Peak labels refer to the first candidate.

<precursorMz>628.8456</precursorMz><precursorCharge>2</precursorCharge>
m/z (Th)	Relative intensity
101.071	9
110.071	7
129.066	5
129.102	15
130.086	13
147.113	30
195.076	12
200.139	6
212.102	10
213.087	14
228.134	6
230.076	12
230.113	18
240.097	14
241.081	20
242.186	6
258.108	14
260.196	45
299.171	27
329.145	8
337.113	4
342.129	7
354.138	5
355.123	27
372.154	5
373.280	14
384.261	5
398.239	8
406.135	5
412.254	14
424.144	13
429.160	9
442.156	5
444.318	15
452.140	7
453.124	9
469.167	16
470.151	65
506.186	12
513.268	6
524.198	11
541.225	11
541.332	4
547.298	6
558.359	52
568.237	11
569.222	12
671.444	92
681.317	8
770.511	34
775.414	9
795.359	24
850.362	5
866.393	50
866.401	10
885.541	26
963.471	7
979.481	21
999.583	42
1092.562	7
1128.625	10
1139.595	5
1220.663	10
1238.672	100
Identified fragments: a1 = 101.071, y1-H2O = 129.102, y1-NH3 = 130.086, y1 = 147.113, internal IN-CO = 200.139, internal IN = 228.134, internal ND = 230.076, a2 = 230.113, b2-H2O = 240.097, b2-NH3 = 241.081, y2-H2O = 242.186, b2 = 258.108, y2 = 260.196, internal INA = 299.171, internal NDV = 329.145, b3-H2O = 354.138, b3-NH3 = 355.123, b3 = 372.154, y3 = 373.280, internal VINA = 398.239, internal INAI = 412.254, y4 = 444.318, b4-H2O = 469.167, b4-NH3 = 470.151, y5-NH3 = 541.332, y5 = 558.359, b5-H2O = 568.237, b5-NH3 = 569.222, y6 = 671.444, b6-H2O = 681.317, y7 = 770.511, b7-H2O = 795.359, b8-H2O = 866.401, y8 = 885.541, b9-H2O = 979.481, y9 = 999.583, b10-H2O = 1092.562, y10 = 1128.625
Top candidate: QENDVINAILK
Match confidence: 99%
Mods: none
Formula: C54H93N15O19
Matched intensity: 69%
Cleavages seen: 10 of 10
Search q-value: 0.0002
Measured neutral mass: 1255.677 Da
Stretches of unproven order: none

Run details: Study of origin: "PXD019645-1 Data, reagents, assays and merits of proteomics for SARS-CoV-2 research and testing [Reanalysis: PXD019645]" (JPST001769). Cleavage enzyme: trypsin. Instrument of acquisition: Orbitrap Fusion Lumos.